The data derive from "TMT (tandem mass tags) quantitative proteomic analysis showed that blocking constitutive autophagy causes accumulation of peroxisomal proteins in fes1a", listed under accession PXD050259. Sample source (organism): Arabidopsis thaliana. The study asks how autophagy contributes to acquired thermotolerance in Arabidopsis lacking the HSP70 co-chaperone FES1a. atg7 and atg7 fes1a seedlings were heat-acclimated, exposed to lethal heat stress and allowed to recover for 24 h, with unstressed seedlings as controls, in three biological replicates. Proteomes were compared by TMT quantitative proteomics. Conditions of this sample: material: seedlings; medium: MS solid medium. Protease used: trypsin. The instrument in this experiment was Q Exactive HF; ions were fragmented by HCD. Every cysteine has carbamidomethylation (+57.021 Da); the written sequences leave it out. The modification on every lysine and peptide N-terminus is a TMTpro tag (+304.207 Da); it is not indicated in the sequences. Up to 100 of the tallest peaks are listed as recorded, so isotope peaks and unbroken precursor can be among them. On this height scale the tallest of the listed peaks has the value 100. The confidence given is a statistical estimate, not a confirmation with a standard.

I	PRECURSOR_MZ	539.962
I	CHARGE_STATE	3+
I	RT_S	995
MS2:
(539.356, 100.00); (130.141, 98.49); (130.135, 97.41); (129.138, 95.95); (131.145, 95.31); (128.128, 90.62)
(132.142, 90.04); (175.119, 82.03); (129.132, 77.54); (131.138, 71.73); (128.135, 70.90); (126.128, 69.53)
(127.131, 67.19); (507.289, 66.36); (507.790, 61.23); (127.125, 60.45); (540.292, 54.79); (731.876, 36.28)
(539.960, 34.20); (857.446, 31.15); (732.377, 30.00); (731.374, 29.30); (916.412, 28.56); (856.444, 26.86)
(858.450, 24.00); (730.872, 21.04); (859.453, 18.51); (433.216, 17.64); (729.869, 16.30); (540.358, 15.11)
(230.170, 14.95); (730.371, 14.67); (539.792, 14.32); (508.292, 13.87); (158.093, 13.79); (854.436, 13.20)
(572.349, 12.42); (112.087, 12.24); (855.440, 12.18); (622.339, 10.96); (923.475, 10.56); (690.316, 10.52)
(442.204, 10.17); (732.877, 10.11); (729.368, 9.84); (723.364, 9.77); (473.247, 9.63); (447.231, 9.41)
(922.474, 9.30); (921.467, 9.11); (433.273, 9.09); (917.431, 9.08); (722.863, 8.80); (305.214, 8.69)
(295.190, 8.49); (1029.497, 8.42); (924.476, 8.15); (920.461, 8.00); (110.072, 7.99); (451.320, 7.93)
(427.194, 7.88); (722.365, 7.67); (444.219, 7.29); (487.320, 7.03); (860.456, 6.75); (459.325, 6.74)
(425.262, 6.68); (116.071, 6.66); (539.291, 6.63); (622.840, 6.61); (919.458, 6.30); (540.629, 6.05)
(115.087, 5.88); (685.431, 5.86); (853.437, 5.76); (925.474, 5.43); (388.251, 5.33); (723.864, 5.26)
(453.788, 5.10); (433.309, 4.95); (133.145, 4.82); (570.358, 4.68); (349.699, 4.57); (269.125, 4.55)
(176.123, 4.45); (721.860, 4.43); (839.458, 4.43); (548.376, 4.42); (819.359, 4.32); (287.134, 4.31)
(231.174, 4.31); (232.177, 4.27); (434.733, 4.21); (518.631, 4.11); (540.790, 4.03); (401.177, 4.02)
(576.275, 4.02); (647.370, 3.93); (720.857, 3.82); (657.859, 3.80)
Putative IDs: {"QRLPENSNAER": "99%"}
Mods: only the fixed ones; Formula: C60[13C]7H113N21[15N]2O23; Calculated monoisotopic mass: 1616.8555 Da; Bonds covered: 9 of 10; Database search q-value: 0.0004; Stretches of unproven order: S7-N8
Annotated peaks: 130.141 [tag reporter], 130.135 [tag reporter], 129.138 [tag reporter], 131.145 [tag reporter], 128.128 [tag reporter], 132.142 [tag reporter], 175.119 [y1], 129.132 [tag reporter], 131.138 [tag reporter], 128.135 [tag reporter], 126.128 [tag reporter], 127.131 [tag reporter], 127.125 [tag reporter], 540.292 [parent 3+ iso1], 539.960 [parent 3+], 916.412 [y8], 158.093 [y1-NH3], 572.349 [b2-NH3], 112.087 [imm R-NH3], 622.339 [b8 2+], 690.316 [y6], 433.273 [b1], 305.214 [intact tag], 295.190 [b2 2+], 1029.497 [y9], 622.840 [b8 2+ iso1], 540.629 [parent 3+ iso2], 685.431 [b3-NH3], 133.145 [tag reporter], 176.123 [y1 iso1], 819.359 [y7], 287.134 [y2-NH3], 401.177 [y7-H2O 2+], 576.275 [y5], 657.859 [b9 2+]